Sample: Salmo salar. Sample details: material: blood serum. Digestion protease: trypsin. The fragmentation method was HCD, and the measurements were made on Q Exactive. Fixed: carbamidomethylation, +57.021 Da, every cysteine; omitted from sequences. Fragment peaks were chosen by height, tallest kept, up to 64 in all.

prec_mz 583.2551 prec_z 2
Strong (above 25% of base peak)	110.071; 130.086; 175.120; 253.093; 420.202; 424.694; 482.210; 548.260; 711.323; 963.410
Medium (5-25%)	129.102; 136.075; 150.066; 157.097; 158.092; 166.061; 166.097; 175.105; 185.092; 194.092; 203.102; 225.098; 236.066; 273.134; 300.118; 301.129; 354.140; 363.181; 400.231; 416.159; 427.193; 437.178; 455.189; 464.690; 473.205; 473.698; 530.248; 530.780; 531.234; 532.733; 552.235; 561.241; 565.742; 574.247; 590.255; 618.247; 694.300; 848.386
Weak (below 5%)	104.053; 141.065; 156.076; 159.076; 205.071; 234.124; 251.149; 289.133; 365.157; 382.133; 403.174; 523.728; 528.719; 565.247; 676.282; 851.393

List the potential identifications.
TTDHYQGGMR [99%]

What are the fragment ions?
104.053: immonium M | 110.071: immonium H | 136.075: immonium Y | 158.092: y1-NH3 | 175.105: a2 | 175.120: y1 | 185.092: b2-H2O | 203.102: b2 | 225.098: internal DH-CO | 253.093: internal DH | 273.134: internal HY-CO | 289.133: y2-NH3 | 300.118: b3-H2O | 301.129: internal HY | 354.140: internal TDH | 363.181: y3 | 403.174: y4-NH3 | 416.159: internal DHY | 420.202: y4 | 424.694: y7++ | 427.193: a4 | 437.178: b4-H2O | 455.189: b4 | 473.205: y8-H2O++ | 473.698: y8-NH3++ | 482.210: y8++ | 523.728: y9-H2O++ | 531.234: y5-NH3 | 532.733: y9++ | 548.260: y5 | 574.247: precursor-H2O++ | 590.255: a5 | 618.247: b5 | 694.300: y6-NH3 | 711.323: y6 | 848.386: y7 | 963.410: y8

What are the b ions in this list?
b2, b4 and b5.

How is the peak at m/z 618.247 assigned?
What appears at m/z 618.247 is b5, namely the first 5 residues (TTDHY), charge 1+.

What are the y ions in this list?
y1, y3, y4, y5, y6, y7, y8 and y9.

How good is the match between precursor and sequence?
The calculated m/z is 583.2564, so the error is -2.2 ppm.